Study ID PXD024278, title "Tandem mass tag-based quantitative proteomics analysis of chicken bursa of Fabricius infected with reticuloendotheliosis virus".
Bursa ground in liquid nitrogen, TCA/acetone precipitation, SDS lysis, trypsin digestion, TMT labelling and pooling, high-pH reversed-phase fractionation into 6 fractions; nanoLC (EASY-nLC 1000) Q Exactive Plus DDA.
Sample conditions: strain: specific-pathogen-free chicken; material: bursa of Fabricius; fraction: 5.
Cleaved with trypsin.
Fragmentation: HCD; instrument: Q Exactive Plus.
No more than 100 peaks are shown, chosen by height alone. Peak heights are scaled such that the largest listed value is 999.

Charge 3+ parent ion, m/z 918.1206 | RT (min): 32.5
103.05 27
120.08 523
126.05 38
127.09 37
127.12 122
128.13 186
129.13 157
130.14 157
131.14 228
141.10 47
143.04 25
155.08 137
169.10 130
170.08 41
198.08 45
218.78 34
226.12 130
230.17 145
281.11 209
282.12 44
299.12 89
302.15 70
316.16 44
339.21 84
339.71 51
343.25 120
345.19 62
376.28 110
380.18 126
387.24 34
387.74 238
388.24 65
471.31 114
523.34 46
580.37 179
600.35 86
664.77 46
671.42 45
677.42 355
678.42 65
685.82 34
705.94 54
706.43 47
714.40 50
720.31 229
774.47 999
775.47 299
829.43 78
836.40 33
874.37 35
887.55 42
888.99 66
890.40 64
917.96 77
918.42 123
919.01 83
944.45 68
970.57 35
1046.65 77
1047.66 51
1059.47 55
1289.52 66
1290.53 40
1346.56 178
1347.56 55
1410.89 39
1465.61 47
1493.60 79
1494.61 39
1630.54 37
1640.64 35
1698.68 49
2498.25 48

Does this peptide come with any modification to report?
Yes. Reportable: a TMT 6/10/11-plex tag on the N-terminus and a TMT 6/10/11-plex tag on K21.

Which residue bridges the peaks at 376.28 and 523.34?
Measured gap 147.06 versus residue mass 147.07: a match to phenylalanine (F).

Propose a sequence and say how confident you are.
#1 [+229.1629]-IQENDDDDDGFFGPALPPGFK[+229.1629]: very strong

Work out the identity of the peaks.
376.28 → y1+
523.34 → y2+
580.37 → y3+
677.42 → y4+
339.21 → y4++
774.47 → y5+
387.74 → y5++
887.55 → y6+
343.25 → b1+
471.31 → b2+
600.35 → b3+
714.40 → b4+
829.43 → b5+
944.45 → b6+
1059.47 → b7+
1289.52 → b9+
1346.56 → b10+
1493.60 → b11+
127.09 → int GP-CO
141.10 → int PA-CO
155.08 → int GP
169.10 → int PA
226.12 → int GPA
302.15 → int FGP
120.08 → imm F
230.17 → cleaved tag
127.12 → reporter ion
128.13 → reporter ion
129.13 → reporter ion
130.14 → reporter ion
131.14 → reporter ion
339.71 → y4++ 13C
388.24 → y5++ 13C
678.42 → y4+ 13C
775.47 → y5+ 13C
1290.53 → b9+ 13C
1347.56 → b10+ 13C
1494.61 → b11+ 13C

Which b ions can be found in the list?
b1, b2, b3, b4, b5, b6, b7, b9, b10 and b11.

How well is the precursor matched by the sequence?
The theoretical value, m/z 918.1217, yields a relative error of -1.2 ppm.